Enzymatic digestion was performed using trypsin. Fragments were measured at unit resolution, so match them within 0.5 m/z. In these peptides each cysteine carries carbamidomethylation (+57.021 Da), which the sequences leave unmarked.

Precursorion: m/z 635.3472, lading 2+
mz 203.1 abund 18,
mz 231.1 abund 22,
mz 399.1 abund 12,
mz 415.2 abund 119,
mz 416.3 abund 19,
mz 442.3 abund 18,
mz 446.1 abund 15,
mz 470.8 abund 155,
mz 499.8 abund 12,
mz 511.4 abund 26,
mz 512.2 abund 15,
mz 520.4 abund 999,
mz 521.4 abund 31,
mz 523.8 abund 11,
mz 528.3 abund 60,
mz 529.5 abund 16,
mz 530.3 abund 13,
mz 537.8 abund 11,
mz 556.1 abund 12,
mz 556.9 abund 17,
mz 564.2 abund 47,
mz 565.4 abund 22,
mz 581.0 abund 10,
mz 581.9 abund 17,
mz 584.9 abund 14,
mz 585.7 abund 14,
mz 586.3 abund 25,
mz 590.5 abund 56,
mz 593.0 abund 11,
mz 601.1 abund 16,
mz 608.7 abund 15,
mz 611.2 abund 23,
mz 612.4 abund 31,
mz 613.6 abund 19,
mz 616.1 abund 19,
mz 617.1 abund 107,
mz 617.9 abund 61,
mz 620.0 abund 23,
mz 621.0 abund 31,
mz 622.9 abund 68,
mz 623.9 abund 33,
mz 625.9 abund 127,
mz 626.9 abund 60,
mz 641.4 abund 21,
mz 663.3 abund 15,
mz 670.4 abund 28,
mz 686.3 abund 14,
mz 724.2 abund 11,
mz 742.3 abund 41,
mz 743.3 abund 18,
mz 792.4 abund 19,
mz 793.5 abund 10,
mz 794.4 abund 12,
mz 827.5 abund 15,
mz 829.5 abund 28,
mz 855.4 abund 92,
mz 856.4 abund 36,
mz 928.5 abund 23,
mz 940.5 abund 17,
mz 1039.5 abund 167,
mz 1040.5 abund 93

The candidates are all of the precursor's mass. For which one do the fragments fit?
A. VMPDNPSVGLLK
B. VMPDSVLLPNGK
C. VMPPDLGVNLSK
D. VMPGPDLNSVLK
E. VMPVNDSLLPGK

Pick B, VMPDSVLLPNGK. Matching the b and y ions to the spectrum gives 8 for A, 11 for B, 5 for C, 5 for D and 6 for E.

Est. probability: 0.99
Explained peaks: y4 415.2, y5 +L 528.3, y6 +L 641.4, y10 1039.5, y10++ 520.4, b2 +VM 231.1, b7 742.3, b8 +L 855.4, b6-H2O 611.2, y4 M+1 416.3, y5 M+1 529.5, b7 M+1 743.3, b8 M+1 856.4, y10 M+1 1040.5